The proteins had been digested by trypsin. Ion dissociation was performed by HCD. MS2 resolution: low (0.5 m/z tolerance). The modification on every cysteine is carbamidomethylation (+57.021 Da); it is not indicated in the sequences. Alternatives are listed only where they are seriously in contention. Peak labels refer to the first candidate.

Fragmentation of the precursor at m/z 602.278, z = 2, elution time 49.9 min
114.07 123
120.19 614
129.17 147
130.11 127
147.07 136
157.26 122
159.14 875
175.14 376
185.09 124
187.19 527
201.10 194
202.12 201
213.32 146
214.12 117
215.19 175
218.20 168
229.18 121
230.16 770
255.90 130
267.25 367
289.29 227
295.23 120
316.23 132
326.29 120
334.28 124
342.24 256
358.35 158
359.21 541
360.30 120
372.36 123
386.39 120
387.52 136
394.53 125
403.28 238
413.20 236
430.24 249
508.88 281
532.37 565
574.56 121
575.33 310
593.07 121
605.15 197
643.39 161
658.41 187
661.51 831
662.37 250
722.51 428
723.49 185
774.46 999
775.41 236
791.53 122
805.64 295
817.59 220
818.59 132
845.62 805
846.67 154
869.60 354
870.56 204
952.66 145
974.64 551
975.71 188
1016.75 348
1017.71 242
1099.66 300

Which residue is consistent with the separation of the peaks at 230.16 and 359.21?
Subtraction gives 129.05, which matches the residue mass of glutamate (E) (129.04).

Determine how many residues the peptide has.
The peptide has 10 residues.

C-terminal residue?
The residue is arginine (R).

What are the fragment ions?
[(774.46, "y6"), (661.51, "y5"), (845.62, "y7"), (230.16, "b2"), (532.37, "y4"), (974.64, "y8"), (359.21, "b3"), (175.14, "y1"), (342.24, "b3-NH3"), (662.37, "y5 13C"), (430.24, "b4"), (403.28, "y3"), (413.20, "b4-NH3"), (775.41, "y6 13C"), (202.12, "a2"), (975.71, "y8 13C"), (643.39, "y5-H2O"), (846.67, "y7 13C"), (157.26, "y1-H2O"), (360.30, "b3 13C")]

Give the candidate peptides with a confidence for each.
NDEAIEELDR - very high

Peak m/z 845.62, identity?
m/z 845.62 is assigned as y7, that is, the last 7 residues (AIEELDR), charge 1+.